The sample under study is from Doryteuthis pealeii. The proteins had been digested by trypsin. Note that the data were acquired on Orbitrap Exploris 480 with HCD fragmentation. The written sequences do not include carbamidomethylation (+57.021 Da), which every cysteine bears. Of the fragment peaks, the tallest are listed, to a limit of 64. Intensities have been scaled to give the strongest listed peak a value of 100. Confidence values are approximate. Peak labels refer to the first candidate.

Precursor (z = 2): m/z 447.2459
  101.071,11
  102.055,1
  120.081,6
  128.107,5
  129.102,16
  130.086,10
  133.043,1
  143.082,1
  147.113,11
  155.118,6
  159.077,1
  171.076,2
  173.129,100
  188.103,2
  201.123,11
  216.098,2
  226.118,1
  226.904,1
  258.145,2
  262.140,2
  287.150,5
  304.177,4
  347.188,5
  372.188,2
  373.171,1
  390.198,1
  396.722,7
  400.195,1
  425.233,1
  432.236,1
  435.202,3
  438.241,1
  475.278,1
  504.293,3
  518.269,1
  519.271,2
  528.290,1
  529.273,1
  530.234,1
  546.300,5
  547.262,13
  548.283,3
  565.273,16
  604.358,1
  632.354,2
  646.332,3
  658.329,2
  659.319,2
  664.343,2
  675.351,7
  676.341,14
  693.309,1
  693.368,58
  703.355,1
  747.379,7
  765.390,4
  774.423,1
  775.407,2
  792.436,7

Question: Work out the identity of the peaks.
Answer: 173.13 a2, 693.37 y5, 129.10 y1-H2O, 676.34 y5-NH3, 547.26 int(FRQD), 101.07 imm(Q), 201.12 b2, 147.11 y1, 130.09 y1-NH3, 747.38 b6, 675.35 y5-H2O, 396.72 y6 2+, 792.44 y6, 120.08 imm(F), 546.30 y4, 347.19 y5 2+, 304.18 int(FR), 504.29 b4, 632.35 b5, 775.41 y6-NH3, 372.19 y3-H2O, 262.14 y2, 373.17 y3-NH3, 529.27 y4-NH3, 432.24 int(FRQ), 528.29 y4-H2O, 604.36 a5, 390.20 y3, 774.42 y6-H2O, 438.24 parent-H2O 2+, 400.20 int(RQD)

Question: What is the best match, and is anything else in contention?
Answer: {"TVFRQDK": "very high, 99%"}

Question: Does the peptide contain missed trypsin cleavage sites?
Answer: The count is 1, after R4.